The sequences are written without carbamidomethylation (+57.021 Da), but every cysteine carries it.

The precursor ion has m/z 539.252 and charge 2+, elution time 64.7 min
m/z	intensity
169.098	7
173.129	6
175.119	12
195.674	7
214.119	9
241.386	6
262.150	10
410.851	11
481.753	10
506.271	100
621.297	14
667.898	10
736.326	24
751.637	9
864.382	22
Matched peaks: 175.119 (y1), 262.150 (y2), 506.271 (y4), 621.297 (y5), 736.326 (y6), 864.382 (y7), 214.119 (b2)
Top candidate: VNQDDPFSR (confidence 99%)
Chemical formula: C45H68N14O17 | Monoisotopic mass: 1076.4887 Da | Backbone bonds with an ion: 6 of 8 | Protein's organism: Pseudomonas aeruginosa | Neutral mass: 1076.489 Da | Order not fixed by the main ion series: V1-N2, P6-F7

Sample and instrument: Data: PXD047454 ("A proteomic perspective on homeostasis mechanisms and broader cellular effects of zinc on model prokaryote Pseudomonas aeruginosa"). Species: Pseudomonas aeruginosa PAO1. Digested with trypsin. Mass spectrometer: Q Exactive.